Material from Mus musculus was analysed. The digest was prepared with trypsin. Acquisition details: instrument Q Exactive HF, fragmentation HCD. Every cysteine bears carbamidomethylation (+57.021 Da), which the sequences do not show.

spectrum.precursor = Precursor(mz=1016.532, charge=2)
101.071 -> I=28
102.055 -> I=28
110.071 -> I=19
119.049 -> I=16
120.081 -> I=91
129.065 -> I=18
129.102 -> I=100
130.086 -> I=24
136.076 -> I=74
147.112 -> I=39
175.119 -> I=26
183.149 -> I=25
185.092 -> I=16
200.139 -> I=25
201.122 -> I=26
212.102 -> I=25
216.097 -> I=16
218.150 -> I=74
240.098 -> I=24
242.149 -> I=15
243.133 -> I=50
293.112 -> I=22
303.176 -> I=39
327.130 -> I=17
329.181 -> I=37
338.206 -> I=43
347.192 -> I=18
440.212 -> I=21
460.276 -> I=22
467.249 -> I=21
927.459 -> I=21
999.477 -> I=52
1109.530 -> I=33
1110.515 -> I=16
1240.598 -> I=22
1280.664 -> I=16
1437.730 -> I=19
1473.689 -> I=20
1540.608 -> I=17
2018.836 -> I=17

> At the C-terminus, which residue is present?
The residue is lysine (K).

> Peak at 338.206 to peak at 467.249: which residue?
The peaks are 129.043 apart, matching glutamate (E) with residue mass 129.043.

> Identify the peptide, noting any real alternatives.
(-17.03)-QLLEQSLKDLEYELEAK 99%

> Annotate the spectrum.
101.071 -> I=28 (immonium Q)
102.055 -> I=28 (immonium E)
110.071 -> I=19 (unassigned)
119.049 -> I=16 (unassigned)
120.081 -> I=91 (unassigned)
129.065 -> I=18 (unassigned)
129.102 -> I=100 (y1-H2O)
130.086 -> I=24 (y1-NH3)
136.076 -> I=74 (immonium Y)
147.112 -> I=39 (y1)
175.119 -> I=26 (unassigned)
183.149 -> I=25 (unassigned)
185.092 -> I=16 (unassigned)
200.139 -> I=25 (y2-H2O)
201.122 -> I=26 (y2-NH3)
212.102 -> I=25 (unassigned)
216.097 -> I=16 (unassigned)
218.150 -> I=74 (y2)
240.098 -> I=24 (unassigned)
242.149 -> I=15 (unassigned)
243.133 -> I=50 (unassigned)
293.112 -> I=22 (unassigned)
303.176 -> I=39 (unassigned)
327.130 -> I=17 (unassigned)
329.181 -> I=37 (y3-H2O)
338.206 -> I=43 (b3)
347.192 -> I=18 (y3)
440.212 -> I=21 (unassigned)
460.276 -> I=22 (y4)
467.249 -> I=21 (b4)
927.459 -> I=21 (unassigned)
999.477 -> I=52 (unassigned)
1109.530 -> I=33 (y9)
1110.515 -> I=16 (unassigned)
1240.598 -> I=22 (unassigned)
1280.664 -> I=16 (b11)
1437.730 -> I=19 (y12)
1473.689 -> I=20 (unassigned)
1540.608 -> I=17 (unassigned)
2018.836 -> I=17 (unassigned)

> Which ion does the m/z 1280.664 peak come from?
It is b11 at m/z 1280.664: the first 11 residues (QLLEQSLKDLE), charge 1+.

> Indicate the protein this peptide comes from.
Cingulin-like protein 1 (Cgnl1, Q6AW69), residues 1032 to 1048.